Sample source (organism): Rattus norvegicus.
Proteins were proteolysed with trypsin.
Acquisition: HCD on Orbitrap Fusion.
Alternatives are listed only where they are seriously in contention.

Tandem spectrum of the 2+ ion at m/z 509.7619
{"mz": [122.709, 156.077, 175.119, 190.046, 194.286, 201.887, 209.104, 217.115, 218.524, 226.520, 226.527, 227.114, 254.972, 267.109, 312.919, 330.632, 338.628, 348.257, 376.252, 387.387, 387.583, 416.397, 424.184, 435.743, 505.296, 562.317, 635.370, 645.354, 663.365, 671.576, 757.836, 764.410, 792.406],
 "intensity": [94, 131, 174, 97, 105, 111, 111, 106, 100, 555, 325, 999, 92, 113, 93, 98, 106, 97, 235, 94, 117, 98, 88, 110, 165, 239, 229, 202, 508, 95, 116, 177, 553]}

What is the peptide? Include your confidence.
1. (tmtpro)-AEGTEHA (95%)

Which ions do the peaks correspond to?
209.104 y2-H2O | 227.114 y2 | 267.109 EH internal | 348.257 a1 | 376.252 b1 | 505.296 b2 | 562.317 b3 | 635.370 a4 | 645.354 b4-H2O | 663.365 b4 | 764.410 a5 | 792.406 b5

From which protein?
Guanylate kinase (Guk1, A6HEY0), residues 213 to 219.

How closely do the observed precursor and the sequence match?
Using the theoretical m/z of 509.7599, one obtains an error of +4.0 ppm.

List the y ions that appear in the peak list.
y2.